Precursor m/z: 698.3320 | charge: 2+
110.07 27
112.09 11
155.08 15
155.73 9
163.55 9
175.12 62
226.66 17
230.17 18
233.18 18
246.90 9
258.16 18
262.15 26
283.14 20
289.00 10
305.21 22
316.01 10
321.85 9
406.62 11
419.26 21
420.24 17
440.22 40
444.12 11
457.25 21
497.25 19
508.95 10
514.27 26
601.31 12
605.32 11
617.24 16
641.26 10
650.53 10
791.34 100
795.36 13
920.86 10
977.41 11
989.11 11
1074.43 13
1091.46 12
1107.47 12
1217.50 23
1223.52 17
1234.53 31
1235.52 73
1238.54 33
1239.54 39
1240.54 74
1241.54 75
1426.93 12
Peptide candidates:
- [TMTpro]-NADCSSGPGQR, probability 99%
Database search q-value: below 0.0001 | From protein: Cancer-related nucleoside-triphosphatase (NTPCR, Q9BSD7) | Protein positions: 98-108 | Species: Homo sapiens | Observed mass: 1394.649 Da
Ions assigned:
110.07 27 unassigned
112.09 11 imm(R-NH3)
155.08 15 unassigned
155.73 9 unassigned
163.55 9 unassigned
175.12 62 y1
226.66 17 unassigned
230.17 18 unassigned
233.18 18 unassigned
246.90 9 unassigned
258.16 18 unassigned
262.15 26 unassigned
283.14 20 internal PGQ
289.00 10 unassigned
305.21 22 whole tag
316.01 10 unassigned
321.85 9 unassigned
406.62 11 unassigned
419.26 21 b1
420.24 17 unassigned
440.22 40 y4-NH3
444.12 11 unassigned
457.25 21 y4
497.25 19 y5-NH3
508.95 10 unassigned
514.27 26 y5
601.31 12 y6
605.32 11 b3
617.24 16 unassigned
641.26 10 unassigned
650.53 10 unassigned
791.34 100 y8
795.36 13 b5
920.86 10 unassigned
977.41 11 y10
989.11 11 unassigned
1074.43 13 unassigned
1091.46 12 unassigned
1107.47 12 unassigned
1217.50 23 unassigned
1223.52 17 unassigned
1234.53 31 unassigned
1235.52 73 unassigned
1238.54 33 unassigned
1239.54 39 unassigned
1240.54 74 unassigned
1241.54 75 unassigned
1426.93 12 unassigned

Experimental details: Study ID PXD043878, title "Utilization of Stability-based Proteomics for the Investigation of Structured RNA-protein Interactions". The origin of the sample is Homo sapiens. The sample: strain: LNCaP; material: nuclear lysate. Proteins were subjected to digestion with trypsin. Measured on Orbitrap Exploris 480 (HCD).